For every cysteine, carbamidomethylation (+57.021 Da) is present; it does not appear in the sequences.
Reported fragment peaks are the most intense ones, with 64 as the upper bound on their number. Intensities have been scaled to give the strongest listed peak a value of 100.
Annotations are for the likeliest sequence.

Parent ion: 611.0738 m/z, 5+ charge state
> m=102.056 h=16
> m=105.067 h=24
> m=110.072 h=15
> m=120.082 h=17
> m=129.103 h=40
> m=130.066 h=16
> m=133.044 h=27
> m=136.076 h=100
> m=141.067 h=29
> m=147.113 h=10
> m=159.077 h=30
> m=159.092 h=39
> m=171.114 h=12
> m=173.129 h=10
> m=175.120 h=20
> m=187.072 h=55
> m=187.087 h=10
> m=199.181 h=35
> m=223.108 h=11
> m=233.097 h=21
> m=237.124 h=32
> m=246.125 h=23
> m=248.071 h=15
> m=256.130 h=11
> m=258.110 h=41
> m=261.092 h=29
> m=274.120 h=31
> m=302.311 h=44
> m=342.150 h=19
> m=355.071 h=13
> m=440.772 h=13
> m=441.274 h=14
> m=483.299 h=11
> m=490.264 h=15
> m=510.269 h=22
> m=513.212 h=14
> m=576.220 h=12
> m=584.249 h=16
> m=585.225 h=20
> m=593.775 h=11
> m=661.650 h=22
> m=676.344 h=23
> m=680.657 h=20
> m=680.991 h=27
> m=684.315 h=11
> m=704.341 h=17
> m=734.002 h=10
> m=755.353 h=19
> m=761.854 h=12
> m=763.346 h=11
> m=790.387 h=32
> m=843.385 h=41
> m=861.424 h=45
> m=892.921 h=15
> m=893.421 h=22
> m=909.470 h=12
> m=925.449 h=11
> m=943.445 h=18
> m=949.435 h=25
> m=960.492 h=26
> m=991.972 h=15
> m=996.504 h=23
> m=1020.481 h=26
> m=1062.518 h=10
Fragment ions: y1 +R (175.120); y5 (684.315); y6 +A (755.353); y8 +GH (949.435); y9 +L (1062.518); y12 2+ +HAH (704.341); y13 2+ +D (761.854); y14 2+ +Y (843.385); y15 2+ +V (892.921); y16 2+ +T (943.445); y17 2+ +P (991.972); y17 3+ (661.650); y18 2+ +G (1020.481); y18 3+ (680.657); y19 3+ +C (734.002); b2 +AD (187.072); b3 +A (258.110); b6-H2O (584.249); a2 (159.077); internal LG (171.114); internal SW-CO (246.125); internal SC (248.071); internal GPT (256.130); internal SW (274.120); imm. H (110.072); imm. C(cam) (133.044); imm. Y (136.076); imm. W (159.092); y18 3+ 13C (680.991); y15 2+ 13C (893.421)
First choice: ADAASWYSCGPTVYDHAHLGHACSYVR (99%)
Modified residues: only the fixed ones
Formula: C133H187N39O41S2
Calculated mass: 3050.3188 Da
Precursor error: +4.5 ppm
Bond coverage: 15 of 26
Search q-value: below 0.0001
Protein: Cysteine--tRNA ligase, mitochondrial (CARS2, Q2KIF8)
Position in protein: 62-88

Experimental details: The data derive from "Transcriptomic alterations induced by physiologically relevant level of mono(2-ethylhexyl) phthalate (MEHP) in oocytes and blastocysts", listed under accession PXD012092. Sample species: Bos taurus. Sample details: material: in vitro matured oocytes (pool of 200). The enzyme used for digestion was trypsin. Instrument for these spectra: Q Exactive.